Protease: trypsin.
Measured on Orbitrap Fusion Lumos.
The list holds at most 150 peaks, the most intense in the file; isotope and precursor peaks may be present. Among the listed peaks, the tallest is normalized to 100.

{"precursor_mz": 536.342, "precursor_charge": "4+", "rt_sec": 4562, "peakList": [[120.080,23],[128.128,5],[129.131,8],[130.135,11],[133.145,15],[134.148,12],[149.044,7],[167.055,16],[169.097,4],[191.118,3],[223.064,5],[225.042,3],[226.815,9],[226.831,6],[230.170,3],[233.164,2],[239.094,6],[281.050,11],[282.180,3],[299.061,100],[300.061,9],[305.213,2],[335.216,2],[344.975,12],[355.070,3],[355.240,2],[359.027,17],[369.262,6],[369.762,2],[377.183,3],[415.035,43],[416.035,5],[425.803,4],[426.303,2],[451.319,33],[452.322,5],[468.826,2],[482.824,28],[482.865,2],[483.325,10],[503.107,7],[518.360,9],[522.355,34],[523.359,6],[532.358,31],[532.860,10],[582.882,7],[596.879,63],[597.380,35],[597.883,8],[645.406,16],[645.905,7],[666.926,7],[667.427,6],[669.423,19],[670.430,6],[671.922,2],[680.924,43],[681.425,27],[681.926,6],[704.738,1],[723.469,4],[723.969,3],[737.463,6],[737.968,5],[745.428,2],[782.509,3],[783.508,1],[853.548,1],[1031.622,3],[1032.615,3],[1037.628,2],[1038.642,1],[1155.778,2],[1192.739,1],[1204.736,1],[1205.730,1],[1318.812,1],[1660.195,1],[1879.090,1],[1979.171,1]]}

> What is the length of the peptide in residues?
It contains 11 residues.

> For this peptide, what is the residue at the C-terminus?
Lysine, written K.

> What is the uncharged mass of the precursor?
First m/z − 1.00728, then × 4: 2141.339 Da.

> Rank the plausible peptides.
[TMTpro]-K[TMTpro]LNVEPALFAK[TMTpro] - near certain, 99%

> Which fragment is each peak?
{"596.879": "b5^2+", "680.924": "b7^2+", "597.380": "b5^2+ M+1", "522.355": "y2", "451.319": "y1", "532.358": "b4^2+", "482.824": "b3^2+", "681.425": "b7^2+ M+1", "120.080": "imm. F", "669.423": "y3", "645.406": "b6^2+", "133.145": "tag reporter", "134.148": "tag reporter", "130.135": "tag reporter", "483.325": "b3^2+ M+1", "532.860": "b4^2+ M+1", "129.131": "tag reporter", "597.883": "b5^2+ M+2", "645.905": "b6^2+ M+1", "523.359": "y2 M+1", "737.463": "b8^2+", "681.926": "b7^2+ M+2", "670.430": "y3 M+1", "369.262": "b1^2+", "737.968": "b8^2+ M+1", "128.128": "tag reporter", "452.322": "y1 M+1", "169.097": "internal-PA", "425.803": "b2^2+", "782.509": "y4", "282.180": "internal-PAL", "671.922": "b7-H2O^2+", "305.213": "whole tag", "426.303": "b2^2+ M+1", "369.762": "b1^2+ M+1", "335.216": "y3^2+", "853.548": "y5", "783.508": "y4 M+1"}

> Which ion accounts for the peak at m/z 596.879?
The ion at m/z 596.879 is b5^2+, corresponding to the first 5 residues (KLNVE), charge 2+.

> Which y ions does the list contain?
y1, y2, y3, y4 and y5.